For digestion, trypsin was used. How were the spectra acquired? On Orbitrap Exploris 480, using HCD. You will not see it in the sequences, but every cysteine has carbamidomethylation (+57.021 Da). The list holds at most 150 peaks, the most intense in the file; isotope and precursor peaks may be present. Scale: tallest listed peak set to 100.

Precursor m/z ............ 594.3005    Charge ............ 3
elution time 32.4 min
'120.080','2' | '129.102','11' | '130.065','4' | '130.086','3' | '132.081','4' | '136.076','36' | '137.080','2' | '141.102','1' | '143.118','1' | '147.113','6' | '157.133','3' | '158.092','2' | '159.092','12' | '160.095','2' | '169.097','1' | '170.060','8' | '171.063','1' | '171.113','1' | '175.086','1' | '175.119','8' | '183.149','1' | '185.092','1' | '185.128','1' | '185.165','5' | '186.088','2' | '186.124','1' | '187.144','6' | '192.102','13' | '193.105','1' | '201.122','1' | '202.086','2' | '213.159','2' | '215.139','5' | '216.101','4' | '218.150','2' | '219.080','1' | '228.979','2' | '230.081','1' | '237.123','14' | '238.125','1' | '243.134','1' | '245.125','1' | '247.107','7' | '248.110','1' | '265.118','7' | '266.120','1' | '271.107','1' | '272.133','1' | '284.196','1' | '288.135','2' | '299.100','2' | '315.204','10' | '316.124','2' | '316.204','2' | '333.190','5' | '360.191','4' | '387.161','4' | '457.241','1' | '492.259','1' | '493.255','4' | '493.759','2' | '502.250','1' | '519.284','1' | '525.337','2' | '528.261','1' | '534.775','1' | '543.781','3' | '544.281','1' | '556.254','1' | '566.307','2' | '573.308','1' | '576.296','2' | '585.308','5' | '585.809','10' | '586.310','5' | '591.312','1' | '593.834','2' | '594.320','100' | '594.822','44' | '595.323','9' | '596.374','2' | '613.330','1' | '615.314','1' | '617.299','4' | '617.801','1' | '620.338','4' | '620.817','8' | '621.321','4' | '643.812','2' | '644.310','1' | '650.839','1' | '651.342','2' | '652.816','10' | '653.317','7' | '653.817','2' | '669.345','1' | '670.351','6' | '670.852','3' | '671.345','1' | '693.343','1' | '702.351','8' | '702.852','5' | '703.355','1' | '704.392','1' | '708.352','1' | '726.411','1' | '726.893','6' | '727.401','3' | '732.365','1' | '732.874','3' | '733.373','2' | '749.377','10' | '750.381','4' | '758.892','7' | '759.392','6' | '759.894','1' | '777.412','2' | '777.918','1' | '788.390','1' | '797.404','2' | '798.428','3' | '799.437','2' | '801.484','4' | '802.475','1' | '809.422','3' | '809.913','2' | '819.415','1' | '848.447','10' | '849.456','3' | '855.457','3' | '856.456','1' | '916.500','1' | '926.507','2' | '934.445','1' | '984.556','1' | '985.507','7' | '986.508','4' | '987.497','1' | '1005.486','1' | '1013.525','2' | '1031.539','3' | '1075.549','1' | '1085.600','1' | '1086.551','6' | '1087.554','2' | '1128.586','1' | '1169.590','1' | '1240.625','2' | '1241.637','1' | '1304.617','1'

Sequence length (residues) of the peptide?
16 residues.

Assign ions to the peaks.
136.076: imm(Y); 137.080: imm(Y) M+1; 143.118: internal-VA-CO; 158.092: y1-NH3; 171.113: internal-VA; 175.119: y1; 185.165: internal-LV-CO; 187.144: internal-TL-CO; 213.159: internal-LV; 215.139: internal-TL; 219.080: internal-AM[+15.9949]; 237.123: a2; 238.125: a2 M+1; 247.107: b2-H2O; 248.110: b2-H2O M+1; 265.118: b2; 266.120: b2 M+1; 284.196: internal-LVA; 360.191: b3-H2O; 493.255: y9²⁺; 493.759: y9²⁺ M+1; 519.284: y5; 534.775: y10-H2O²⁺; 543.781: y10²⁺; 544.281: y10²⁺ M+1; 617.299: y11²⁺; 617.801: y11²⁺ M+1; 620.338: y6; 620.817: y12-CH4SO²⁺; 621.321: y12-CH4SO²⁺ M+1; 643.812: y12-H2O²⁺; 644.310: y12-H2O²⁺ M+1; 652.816: y12²⁺; 653.317: y12²⁺ M+1; 653.817: y12²⁺ M+2; 670.351: y13-CH4SO²⁺; 670.852: y13-CH4SO²⁺ M+1; 693.343: y13-H2O²⁺; 702.351: y13²⁺; 702.852: y13²⁺ M+1; 703.355: y13²⁺ M+2; 726.893: y14-CH4SO²⁺; 727.401: y14-CH4SO²⁺ M+1; 749.377: y7; 750.381: y7 M+1; 758.892: y14²⁺; 759.392: y14²⁺ M+1; 759.894: y14²⁺ M+2; 777.412: y15-CH4SO²⁺; 777.918: y15-CH4SO²⁺ M+1; 809.422: y15²⁺; 848.447: y8; 849.456: y8 M+1; 985.507: y9; 986.508: y9 M+1; 1086.551: y10; 1087.554: y10 M+1; 1169.590: y11-CH4SO; 1240.625: y12-CH4SO; 1241.637: y12-CH4SO M+1; 1304.617: y12

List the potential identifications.
YTLVAM[+15.9949]THVETSTGVR
How sure: 99%

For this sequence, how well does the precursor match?
m/z calculated: 594.3015. Resulting error: -1.6 ppm.

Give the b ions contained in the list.
b2.